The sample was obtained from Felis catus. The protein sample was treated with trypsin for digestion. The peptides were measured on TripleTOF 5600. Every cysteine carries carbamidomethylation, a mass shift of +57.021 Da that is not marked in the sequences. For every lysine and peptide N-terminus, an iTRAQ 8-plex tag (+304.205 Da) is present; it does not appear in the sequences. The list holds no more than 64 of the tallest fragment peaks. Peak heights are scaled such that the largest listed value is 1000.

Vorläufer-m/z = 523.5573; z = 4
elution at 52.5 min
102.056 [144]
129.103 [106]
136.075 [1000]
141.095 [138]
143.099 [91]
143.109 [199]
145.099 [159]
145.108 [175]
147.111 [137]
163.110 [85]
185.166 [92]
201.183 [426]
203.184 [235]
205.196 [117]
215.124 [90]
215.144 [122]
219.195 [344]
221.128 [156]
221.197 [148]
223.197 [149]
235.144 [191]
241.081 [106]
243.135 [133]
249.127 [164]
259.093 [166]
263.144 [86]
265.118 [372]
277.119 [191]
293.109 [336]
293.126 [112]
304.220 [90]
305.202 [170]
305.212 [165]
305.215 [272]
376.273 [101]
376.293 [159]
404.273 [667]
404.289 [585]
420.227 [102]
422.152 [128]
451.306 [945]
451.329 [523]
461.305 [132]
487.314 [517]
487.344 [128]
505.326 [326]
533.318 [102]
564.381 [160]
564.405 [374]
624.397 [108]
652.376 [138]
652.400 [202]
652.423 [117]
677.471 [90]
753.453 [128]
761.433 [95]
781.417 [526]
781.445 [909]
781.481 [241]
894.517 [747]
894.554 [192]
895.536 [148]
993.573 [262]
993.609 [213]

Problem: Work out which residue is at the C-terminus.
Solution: K (lysine).

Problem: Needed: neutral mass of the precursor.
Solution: Evaluating 4 × (m/z − 1.00728) gives 2090.200 Da.

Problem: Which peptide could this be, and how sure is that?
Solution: VTFELVYEELLK - 99%

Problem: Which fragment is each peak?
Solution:
* 564.41 = y2 +LK
* 404.29 = b1 +V
* 505.33 = b2 +T
* 652.40 = b3 +F
* 781.45 = b4 +E
* 894.52 = b5 +L
* 993.61 = b6 +V
* 487.31 = b2-18
* 376.29 = a1
* 624.40 = a3
* 753.45 = a4
* 102.06 = E immonium
* 136.08 = Y immonium
* 305.22 = cleaved tag

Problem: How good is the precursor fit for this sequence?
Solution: Taking 523.5604 as the calculated m/z, the error equals -5.9 ppm.